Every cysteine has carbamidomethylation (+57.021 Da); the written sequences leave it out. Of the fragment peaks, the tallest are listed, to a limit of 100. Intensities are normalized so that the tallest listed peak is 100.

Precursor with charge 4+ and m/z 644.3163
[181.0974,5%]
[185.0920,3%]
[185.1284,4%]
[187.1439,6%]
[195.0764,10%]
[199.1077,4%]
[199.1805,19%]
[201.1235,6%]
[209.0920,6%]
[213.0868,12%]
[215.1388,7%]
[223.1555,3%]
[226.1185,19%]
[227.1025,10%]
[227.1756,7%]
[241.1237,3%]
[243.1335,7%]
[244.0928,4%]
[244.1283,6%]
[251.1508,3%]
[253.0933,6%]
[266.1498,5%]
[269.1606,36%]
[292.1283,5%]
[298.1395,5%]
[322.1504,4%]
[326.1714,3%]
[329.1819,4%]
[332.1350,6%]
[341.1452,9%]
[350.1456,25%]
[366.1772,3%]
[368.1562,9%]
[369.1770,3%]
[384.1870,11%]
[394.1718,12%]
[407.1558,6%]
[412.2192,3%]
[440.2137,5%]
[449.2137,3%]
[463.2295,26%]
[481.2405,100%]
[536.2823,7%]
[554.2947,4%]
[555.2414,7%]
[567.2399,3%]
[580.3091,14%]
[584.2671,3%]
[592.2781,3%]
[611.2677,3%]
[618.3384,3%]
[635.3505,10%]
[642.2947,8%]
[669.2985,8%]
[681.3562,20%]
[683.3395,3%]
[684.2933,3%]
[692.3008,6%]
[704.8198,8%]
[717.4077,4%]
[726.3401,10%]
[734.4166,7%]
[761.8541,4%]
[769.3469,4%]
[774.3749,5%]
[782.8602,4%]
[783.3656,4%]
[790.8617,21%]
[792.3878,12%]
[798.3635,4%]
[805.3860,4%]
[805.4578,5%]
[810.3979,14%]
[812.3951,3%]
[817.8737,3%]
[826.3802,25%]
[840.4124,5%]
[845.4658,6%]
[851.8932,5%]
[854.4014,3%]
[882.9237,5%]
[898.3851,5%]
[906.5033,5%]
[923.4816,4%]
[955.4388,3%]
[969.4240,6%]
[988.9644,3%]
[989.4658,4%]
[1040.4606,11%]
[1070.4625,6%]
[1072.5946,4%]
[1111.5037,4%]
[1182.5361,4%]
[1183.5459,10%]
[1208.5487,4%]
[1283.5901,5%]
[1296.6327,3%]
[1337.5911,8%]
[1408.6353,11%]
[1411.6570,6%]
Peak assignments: 269.16 = y2 | 384.19 = y3 | 481.24 = y4 | 241.12 = y4++ | 580.31 = y5 | 681.36 = y6 | 810.40 = y7 | 923.48 = y8 | 244.13 = b2 | 584.27 = b5 | 683.34 = b6 | 798.36 = b7 | 1283.59 = b11 | 642.29 = b11++ | 726.34 = b13++ | 790.86 = b14++ | 826.38 = b15++ | 882.92 = b16++ | 251.15 = y2-H2O | 366.18 = y3-H2O | 463.23 = y4-H2O | 792.39 = y7-H2O | 226.12 = b2-H2O | 227.10 = b2-NH3 | 567.24 = b5-NH3 | 440.21 = b8-H2O++ | 817.87 = b15-NH3++ | 988.96 = b18-H2O++ | 185.09 = int DP-CO | 185.13 = int AL | 201.12 = int TV | 213.09 = int DP | 215.14 = int LE-CO | 243.13 = int LE | 244.09 = int EN | 253.09 = int DH | 298.14 = int PAE | 341.15 = int PEN | 350.15 = int PDH | 369.18 = int PAEA | 449.21 = int VPDH | 555.24 = int PENVD | 989.47 = b18-H2O++ 13C
Possible sequences:
- DKPENVDVDRDPAEALETVPDHI, probability 99%
PTMs: none | Formula: C109H172N30O42 | Precursor error: +4.5 ppm | Share of listed intensity explained: 60% | Backbone bonds with an ion: 14 of 22 | Neutral mass: 2573.236 Da | Residues whose order the peaks leave open: D1-K2, P3-N5, V8-D11, P12-A13, H22-I23

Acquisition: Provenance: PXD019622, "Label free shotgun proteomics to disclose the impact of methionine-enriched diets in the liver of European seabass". This one is from Dicentrarchus labrax. The proteins underwent trypsin digestion. Acquisition instrument: Q Exactive.